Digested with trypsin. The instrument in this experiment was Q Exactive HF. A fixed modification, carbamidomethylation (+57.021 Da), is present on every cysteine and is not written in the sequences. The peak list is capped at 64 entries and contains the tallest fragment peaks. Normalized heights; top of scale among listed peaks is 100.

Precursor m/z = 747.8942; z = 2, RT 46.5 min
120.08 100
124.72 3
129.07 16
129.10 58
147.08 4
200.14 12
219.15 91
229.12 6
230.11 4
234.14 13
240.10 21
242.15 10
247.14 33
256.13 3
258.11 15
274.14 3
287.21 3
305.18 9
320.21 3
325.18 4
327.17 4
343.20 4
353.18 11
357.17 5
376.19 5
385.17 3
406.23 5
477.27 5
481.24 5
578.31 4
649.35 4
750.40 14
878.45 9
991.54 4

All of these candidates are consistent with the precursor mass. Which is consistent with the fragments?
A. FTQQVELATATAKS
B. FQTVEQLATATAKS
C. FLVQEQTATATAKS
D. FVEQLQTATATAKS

Choose D, FVEQLQTATATAKS.

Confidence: 0.99
Peak labels:
* 120.08 = imm. F
* 219.15 = a2
* 247.14 = b2
* 240.10 = internal EQ-H2O
* 258.11 = internal EQ
* 750.40 = y8
* 234.14 = y2
* 200.14 = internal AK
* 242.15 = internal QL
* 878.45 = y9
* 305.18 = y3
* 229.12 = internal VE
* 477.27 = y5
* 357.17 = internal VEQ
* 376.19 = b3
* 406.23 = y4
* 578.31 = y6
* 649.35 = y7
* 230.11 = internal QT
* 991.54 = y10
* 256.13 = internal TAT-H2O
* 274.14 = internal TAT